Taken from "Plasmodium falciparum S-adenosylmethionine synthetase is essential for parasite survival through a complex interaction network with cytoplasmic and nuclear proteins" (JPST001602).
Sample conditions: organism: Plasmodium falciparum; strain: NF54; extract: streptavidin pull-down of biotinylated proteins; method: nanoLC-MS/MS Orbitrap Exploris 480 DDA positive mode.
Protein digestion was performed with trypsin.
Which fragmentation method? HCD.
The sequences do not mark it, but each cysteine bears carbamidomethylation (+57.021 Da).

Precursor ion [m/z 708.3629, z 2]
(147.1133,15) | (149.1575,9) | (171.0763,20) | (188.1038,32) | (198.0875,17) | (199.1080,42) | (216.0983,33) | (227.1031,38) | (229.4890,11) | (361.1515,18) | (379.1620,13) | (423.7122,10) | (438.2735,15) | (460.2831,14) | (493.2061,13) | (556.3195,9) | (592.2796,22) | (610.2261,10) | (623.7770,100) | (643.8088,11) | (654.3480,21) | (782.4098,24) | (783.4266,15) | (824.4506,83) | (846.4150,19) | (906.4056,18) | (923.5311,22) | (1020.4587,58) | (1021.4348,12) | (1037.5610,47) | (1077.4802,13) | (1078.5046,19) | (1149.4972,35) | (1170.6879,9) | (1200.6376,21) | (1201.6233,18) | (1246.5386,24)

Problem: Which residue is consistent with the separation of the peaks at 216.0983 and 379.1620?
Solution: The residue matching the gap of 163.0637 is tyrosine (Y), residue mass 163.0633.

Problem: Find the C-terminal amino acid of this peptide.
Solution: Lysine (K)

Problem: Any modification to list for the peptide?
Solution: No.

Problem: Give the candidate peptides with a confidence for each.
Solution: NTYNVGITDYKK
Certainty: very high

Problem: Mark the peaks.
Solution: 147.1133 y1, 188.1038 a2, 198.0875 b2-H2O, 216.0983 b2, 361.1515 b3-H2O, 379.1620 b3, 438.2735 y3, 493.2061 b4, 592.2796 b5, 654.3480 y5, 824.4506 y7, 923.5311 y8, 1037.5610 y9, 1200.6376 y10